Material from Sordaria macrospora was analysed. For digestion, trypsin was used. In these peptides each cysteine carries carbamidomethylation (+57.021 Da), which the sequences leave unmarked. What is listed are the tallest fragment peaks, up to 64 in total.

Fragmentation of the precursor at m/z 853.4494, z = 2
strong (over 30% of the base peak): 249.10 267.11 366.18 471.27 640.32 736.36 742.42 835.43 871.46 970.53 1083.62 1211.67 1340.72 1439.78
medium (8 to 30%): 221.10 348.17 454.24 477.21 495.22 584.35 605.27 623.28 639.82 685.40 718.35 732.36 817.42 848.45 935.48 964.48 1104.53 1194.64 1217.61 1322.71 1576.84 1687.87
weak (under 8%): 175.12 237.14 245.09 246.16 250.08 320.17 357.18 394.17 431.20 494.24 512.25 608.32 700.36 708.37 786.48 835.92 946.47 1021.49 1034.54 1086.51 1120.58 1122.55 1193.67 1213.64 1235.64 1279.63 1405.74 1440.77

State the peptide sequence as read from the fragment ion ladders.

Charge 2+ and m/z 853.4494 put the neutral mass of the precursor at 1704.884 Da.

y ions: C-terminus first, starting mass water plus a proton (19.018):
y1 175.12: +156.10 = R
y2 246.16: +71.04 = A
y4 471.27: +225.11 = a gap, perhaps P + Q
y5 584.35: +113.08 = L/I
y6 685.40: +101.05 = T
y7 742.42: +57.02 = G
y8 871.46: +129.04 = E
y9 970.53: +99.07 = V
y10 1083.62: +113.09 = L/I
y11 1211.67: +128.05 = Q
y12 1340.72: +129.05 = E
y13 1439.78: +99.06 = V
y14 1576.84: +137.06 = H
Delta mass, final y ion to intact peptide (MH+): 129.05 = E

b series, read from the N-terminus, beginning at a proton (1.007):
b2 267.11: +266.10 = a gap, perhaps E + H
b3 366.18: +99.07 = V
b4 495.22: +129.04 = E
b5 623.28: +128.06 = Q
b6 736.36: +113.08 = L/I
b7 835.43: +99.07 = V
b8 964.48: +129.05 = E
b9 1021.49: +57.01 = G
b10 1122.55: +101.06 = T

From these steps alone: EHVEQLVEGTL<225.11>AR. L = Leu or Ile.

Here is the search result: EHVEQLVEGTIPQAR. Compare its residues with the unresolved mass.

225.11: PQ, 225.111 by calculation
Calculated mass 1704.879 Da; observed 1704.884 Da.

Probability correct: 99%
What each peak is: 175.12 [y1] | 237.14 [internal HV] | 246.16 [y2] | 249.10 [b2-H2O] | 267.11 [b2] | 348.17 [b3-H2O] | 357.18 [internal VEQ] | 366.18 [b3] | 454.24 [y4-NH3] | 471.27 [y4] | 477.21 [b4-H2O] | 494.24 [internal HVEQ] | 495.22 [b4] | 584.35 [y5] | 605.27 [b5-H2O] | 623.28 [b5] | 685.40 [y6] | 708.37 [a6] | 718.35 [b6-H2O] | 736.36 [b6] | 742.42 [y7] | 817.42 [b7-H2O] | 835.43 [b7] | 871.46 [y8] | 946.47 [b8-H2O] | 964.48 [b8] | 970.53 [y9] | 1021.49 [b9] | 1083.62 [y10] | 1104.53 [b10-H2O] | 1122.55 [b10] | 1193.67 [y11-H2O] | 1194.64 [y11-NH3] | 1211.67 [y11] | 1217.61 [b11-H2O] | 1322.71 [y12-H2O] | 1340.72 [y12] | 1439.78 [y13] | 1576.84 [y14]